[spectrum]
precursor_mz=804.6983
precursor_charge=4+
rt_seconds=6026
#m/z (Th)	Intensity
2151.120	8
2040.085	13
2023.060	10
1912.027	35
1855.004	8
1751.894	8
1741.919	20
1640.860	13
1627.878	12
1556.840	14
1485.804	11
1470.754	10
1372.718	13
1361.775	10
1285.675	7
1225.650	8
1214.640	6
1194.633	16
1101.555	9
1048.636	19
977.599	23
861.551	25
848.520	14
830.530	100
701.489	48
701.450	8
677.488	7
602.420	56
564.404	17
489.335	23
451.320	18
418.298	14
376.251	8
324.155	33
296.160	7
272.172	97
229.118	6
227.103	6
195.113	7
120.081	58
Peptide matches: {"[TMTpro]-AIIVEFAQQGLNAALFYENK[TMTpro]DPR": 0.99}
Modifications: a TMTpro tag on the N-terminus and a TMTpro tag on K20 | Chemical formula: C135[13C]14H233N33[15N]4O41 | Theoretical neutral mass: 3214.7636 Da | Precursor mass error: +0.2 ppm | Cleavages seen: 17 of 22 | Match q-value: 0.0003 | Measured neutral mass: 3214.764 Da
Fragment assignments: 272.172 (y2), 1225.650 (y7), 1372.718 (y8), 1485.804 (y9), 1556.840 (y10), 1627.878 (y11), 1741.919 (y12), 1855.004 (y13), 1912.027 (y14), 2040.085 (y15), 376.251 (b1), 489.335 (b2), 602.420 (b3), 701.489 (b4), 830.530 (b5), 977.599 (b6), 1048.636 (b7), 1361.775 (b10), 2023.060 (y15-NH3), 2151.120 (y16-NH3), 229.118 (internal VE), 120.081 (imm. F)

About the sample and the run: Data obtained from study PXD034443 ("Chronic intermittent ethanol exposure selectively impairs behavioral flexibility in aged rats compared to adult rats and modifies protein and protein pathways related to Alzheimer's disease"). Species of origin: Rattus norvegicus. Experimental condition: material: hippocampus; time: young adult (8 weeks old at start); tmt mix: ethanol gavage and water gavage rats; fraction: 20. The proteins had been digested by trypsin. Mass spectrometer: Q Exactive HF.